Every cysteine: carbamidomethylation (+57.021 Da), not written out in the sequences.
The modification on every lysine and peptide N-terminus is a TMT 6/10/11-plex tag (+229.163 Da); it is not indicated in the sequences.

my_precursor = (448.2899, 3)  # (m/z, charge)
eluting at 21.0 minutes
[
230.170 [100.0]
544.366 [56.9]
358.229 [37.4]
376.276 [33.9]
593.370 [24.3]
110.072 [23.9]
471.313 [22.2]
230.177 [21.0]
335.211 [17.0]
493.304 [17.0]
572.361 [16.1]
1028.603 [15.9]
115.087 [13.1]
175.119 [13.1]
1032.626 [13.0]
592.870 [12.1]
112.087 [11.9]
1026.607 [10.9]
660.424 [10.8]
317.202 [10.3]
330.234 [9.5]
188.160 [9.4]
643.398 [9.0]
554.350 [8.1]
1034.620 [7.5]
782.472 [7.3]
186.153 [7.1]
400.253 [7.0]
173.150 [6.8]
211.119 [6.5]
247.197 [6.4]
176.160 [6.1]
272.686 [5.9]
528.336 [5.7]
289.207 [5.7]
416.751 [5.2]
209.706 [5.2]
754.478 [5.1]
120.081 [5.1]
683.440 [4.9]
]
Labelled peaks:
112.087,imm R-17
230.170,whole tag
272.686,y3^2
330.234,a1
358.229,b1
376.276,y1
400.253,b5^2
471.313,b2
544.366,y3
554.350,b3-18
572.361,b3
643.398,b4
683.440,y4-17
754.478,y5-17
782.472,b5-17
Candidate: QLTARPAK
P(correct): 0.99
Mods: only the fixed ones
Molecular formula: C54[13C]8H109N15[15N]2O15
Intensity explained: 55%
Cleavages seen: 6 of 7
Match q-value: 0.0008
Taxon: Homo sapiens
Order not fixed by the main ion series: P6-A7

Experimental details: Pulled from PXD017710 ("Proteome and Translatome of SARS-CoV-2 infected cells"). Sample: Homo sapiens. Sample details: run type: fraction series; material: cells; fraction: 7. The proteins were cleaved with trypsin. Precursors were fragmented using HCD; instrument: Q Exactive HF.